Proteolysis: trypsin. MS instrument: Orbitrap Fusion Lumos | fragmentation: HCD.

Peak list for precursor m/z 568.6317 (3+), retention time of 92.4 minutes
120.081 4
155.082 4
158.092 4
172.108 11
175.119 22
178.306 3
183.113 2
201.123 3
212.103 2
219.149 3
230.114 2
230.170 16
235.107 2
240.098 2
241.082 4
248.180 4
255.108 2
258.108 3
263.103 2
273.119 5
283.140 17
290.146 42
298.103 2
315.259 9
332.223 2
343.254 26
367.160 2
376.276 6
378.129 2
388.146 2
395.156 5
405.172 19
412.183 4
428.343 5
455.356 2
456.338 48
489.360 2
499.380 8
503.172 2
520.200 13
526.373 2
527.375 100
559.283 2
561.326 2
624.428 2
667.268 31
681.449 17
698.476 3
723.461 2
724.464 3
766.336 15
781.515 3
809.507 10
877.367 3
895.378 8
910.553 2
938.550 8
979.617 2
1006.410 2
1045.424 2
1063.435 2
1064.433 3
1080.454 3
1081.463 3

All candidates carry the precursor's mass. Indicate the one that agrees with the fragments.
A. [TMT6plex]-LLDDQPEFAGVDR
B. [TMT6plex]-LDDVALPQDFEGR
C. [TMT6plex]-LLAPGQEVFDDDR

C
b and y ions matched: 4 for A, 2 for B and 15 for C.

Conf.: very high
Annotated peaks: 120.081 (immonium F); 155.082 (int. PG); 158.092 (y1-NH3); 175.119 (y1); 230.114 (int. QE-CO); 230.170 (whole tag); 235.107 (int. FD-CO); 240.098 (int. QE-H2O); 258.108 (int. QE); 263.103 (int. FD); 273.119 (y2-NH3); 283.140 (int. PGQ); 290.146 (y2); 315.259 (a1); 343.254 (b1); 378.129 (int. FDD); 388.146 (y3-NH3); 405.172 (y3); 412.183 (int. PGQE); 428.343 (a2); 456.338 (b2); 499.380 (a3); 503.172 (y4-NH3); 520.200 (y4); 527.375 (b3); 624.428 (b4); 667.268 (y5); 681.449 (b5); 766.336 (y6); 781.515 (a6); 809.507 (b6); 877.367 (y7-H2O); 895.378 (y7); 910.553 (a7); 938.550 (b7); 1006.410 (y8-NH3); 1063.435 (y9-NH3); 1064.433 (y9-NH3 isotope); 1080.454 (y9)